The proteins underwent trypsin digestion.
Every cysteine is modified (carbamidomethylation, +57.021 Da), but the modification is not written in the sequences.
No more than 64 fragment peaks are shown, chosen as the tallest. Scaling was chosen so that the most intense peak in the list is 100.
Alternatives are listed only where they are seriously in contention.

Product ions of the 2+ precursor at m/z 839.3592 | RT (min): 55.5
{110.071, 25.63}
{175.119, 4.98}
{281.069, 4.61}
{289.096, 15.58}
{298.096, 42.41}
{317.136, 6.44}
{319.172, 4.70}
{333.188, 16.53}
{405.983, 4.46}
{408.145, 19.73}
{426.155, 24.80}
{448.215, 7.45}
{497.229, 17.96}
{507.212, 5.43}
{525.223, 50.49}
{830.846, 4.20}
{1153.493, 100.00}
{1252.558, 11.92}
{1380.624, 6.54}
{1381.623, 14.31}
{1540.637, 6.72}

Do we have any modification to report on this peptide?
Negative.

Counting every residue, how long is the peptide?
Residue count: 14.

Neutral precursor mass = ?
That works out to 1676.704 Da: (m/z − 1.00728) × 2.

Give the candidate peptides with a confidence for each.
HCQVPCGIYDDSAR
Estimated confidence: 99%
Alternative assignments: none

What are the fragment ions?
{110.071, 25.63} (immonium H)
{175.119, 4.98} (y1)
{281.069, 4.61} (none)
{289.096, 15.58} (int. CQ)
{298.096, 42.41} (b2)
{317.136, 6.44} (none)
{319.172, 4.70} (none)
{333.188, 16.53} (y3)
{405.983, 4.46} (none)
{408.145, 19.73} (b3-18)
{426.155, 24.80} (b3)
{448.215, 7.45} (y4)
{497.229, 17.96} (a4)
{507.212, 5.43} (b4-18)
{525.223, 50.49} (b4)
{830.846, 4.20} (prec-17^2)
{1153.493, 100.00} (y10)
{1252.558, 11.92} (y11)
{1380.624, 6.54} (y12)
{1381.623, 14.31} (none)
{1540.637, 6.72} (y13)